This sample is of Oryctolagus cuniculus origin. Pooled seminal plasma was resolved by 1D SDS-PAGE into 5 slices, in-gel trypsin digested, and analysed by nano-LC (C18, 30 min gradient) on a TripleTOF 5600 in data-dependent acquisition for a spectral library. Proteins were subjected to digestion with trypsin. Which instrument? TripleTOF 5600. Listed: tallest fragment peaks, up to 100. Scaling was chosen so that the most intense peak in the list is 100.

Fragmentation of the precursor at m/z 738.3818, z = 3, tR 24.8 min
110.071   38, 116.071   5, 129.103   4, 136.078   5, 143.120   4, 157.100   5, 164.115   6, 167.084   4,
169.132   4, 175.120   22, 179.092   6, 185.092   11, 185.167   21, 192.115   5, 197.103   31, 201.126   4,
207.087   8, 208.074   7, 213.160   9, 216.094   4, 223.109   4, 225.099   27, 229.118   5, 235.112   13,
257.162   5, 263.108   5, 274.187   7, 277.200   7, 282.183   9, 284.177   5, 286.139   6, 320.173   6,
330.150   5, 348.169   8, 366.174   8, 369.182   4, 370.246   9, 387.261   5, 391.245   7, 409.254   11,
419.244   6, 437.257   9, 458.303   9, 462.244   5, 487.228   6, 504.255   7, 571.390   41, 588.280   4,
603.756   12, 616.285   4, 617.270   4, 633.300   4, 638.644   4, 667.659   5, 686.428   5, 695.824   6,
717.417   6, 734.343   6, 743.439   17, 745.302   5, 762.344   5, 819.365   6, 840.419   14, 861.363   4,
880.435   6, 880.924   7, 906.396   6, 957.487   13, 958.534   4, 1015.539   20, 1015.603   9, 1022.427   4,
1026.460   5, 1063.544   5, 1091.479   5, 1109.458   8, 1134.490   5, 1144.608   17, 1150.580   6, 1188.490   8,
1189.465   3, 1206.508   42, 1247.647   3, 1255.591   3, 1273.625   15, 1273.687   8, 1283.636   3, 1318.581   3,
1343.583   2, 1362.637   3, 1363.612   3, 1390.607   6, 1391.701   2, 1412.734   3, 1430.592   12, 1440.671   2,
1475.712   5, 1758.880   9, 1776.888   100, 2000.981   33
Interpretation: VISHPSYREEGSQGDIALVR
Assignment confidence: very high
Next best: none in contention
Calculated mass: 2212.1236 Da; Precursor mass error: -0.0 ppm; Matched intensity: 61%; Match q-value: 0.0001; Taxon: Oryctolagus cuniculus; Neutral mass: 2212.124 Da; Order not shown by the fragments: V1-I2, S6-R8, S12-Q13, A17-L18
Fragment assignments: immonium H = 110.071 | immonium Y = 136.078 | y1 = 175.120 | int. PS = 185.092 | a2 = 185.167 | int. SH-CO = 197.103 | int. SH-H2O = 207.087 | b2 = 213.160 | int. SH = 225.099 | int. DI = 229.118 | y2-NH3 = 257.162 | y2 = 274.187 | b3-H2O = 282.183 | int. GDI = 286.139 | int. YR = 320.173 | y3-NH3 = 370.246 | a4 = 409.254 | b4-H2O = 419.244 | b4 = 437.257 | y4 = 458.303 | b8-NH3 2+ = 462.244 | int. PSYR = 504.255 | y5 = 571.390 | int. PSYRE = 633.300 | y6 = 686.428 | y7 = 743.439 | int. PSYREE = 762.344 | y15 2+ = 840.419 | y16-NH3 2+ = 880.435 | y17 2+ = 957.487 | y9 = 958.534 | y10 = 1015.539 | y11 = 1144.608 | b11 = 1255.591 | y12 = 1273.625 | y13-NH3 = 1412.734 | y16-H2O = 1758.880 | y16 = 1776.888 | y18 = 2000.981